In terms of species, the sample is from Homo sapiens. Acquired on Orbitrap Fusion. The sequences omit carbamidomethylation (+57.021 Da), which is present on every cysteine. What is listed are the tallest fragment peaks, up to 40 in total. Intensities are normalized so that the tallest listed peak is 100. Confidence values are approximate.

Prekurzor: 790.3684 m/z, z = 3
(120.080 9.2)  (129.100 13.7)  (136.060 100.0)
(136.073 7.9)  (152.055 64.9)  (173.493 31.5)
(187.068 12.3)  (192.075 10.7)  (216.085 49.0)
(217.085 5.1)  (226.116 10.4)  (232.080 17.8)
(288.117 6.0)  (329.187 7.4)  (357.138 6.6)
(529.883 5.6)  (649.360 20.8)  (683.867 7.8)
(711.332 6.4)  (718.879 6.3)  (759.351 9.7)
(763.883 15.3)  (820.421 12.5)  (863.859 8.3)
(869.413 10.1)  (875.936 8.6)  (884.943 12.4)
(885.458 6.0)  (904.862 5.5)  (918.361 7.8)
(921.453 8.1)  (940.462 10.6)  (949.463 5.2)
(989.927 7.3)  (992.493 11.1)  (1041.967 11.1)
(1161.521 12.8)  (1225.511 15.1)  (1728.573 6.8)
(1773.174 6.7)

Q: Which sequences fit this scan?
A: ADTSQEICS(ph)PR(+10)LPISASHSSK(+8)
Confidence: almost certain
Other candidates: -

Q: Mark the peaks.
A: {"187.068": "b2", "288.117": "b3", "329.187": "y3", "357.138": "b4-H2O", "649.360": "y12++", "683.867": "y13-H3PO4++", "711.332": "y7", "763.883": "y14-H3PO4++", "820.421": "y15-H3PO4++", "869.413": "y15++", "884.943": "y16-H3PO4++", "885.458": "y16-H3PO4++ 13C", "921.453": "y9", "992.493": "y18-H3PO4++"}